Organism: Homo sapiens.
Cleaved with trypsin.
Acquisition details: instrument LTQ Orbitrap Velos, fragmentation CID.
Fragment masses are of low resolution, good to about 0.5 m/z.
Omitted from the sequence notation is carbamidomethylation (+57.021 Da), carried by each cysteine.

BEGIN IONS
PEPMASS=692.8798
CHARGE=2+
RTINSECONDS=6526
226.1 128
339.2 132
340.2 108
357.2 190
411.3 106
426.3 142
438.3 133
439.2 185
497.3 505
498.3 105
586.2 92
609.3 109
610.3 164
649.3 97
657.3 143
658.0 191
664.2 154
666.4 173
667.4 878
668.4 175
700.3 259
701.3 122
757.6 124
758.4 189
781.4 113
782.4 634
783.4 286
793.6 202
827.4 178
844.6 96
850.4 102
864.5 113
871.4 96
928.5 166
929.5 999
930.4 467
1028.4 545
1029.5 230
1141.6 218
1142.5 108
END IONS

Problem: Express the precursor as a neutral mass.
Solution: 1383.745 Da [(m/z − 1.00728) × 2].

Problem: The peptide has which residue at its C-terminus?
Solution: That is arginine (R).

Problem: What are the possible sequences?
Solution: QDIVFDGIAQIR(+10.01) - almost certain

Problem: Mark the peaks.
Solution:
929.5  y_8
667.4  y_6
782.4  y_7
1028.4  y_9
497.3  y_4
930.4  y_8 M+1
783.4  y_7 M+1
700.3  b_6-H2O
1029.5  y_9 M+1
1141.6  y_10
357.2  b_3
439.2  b_4-NH3
668.4  y_6 M+1
610.3  y_5
426.3  y_3
438.3  b_4-H2O
339.2  b_3-H2O
226.1  b_2-H2O
1142.5  y_10 M+1
498.3  y_4 M+1
871.4  b_8-NH3
586.2  b_5-NH3

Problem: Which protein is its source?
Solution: 72 kDa type IV collagenase (MMP2, P08253), residues 471 to 482.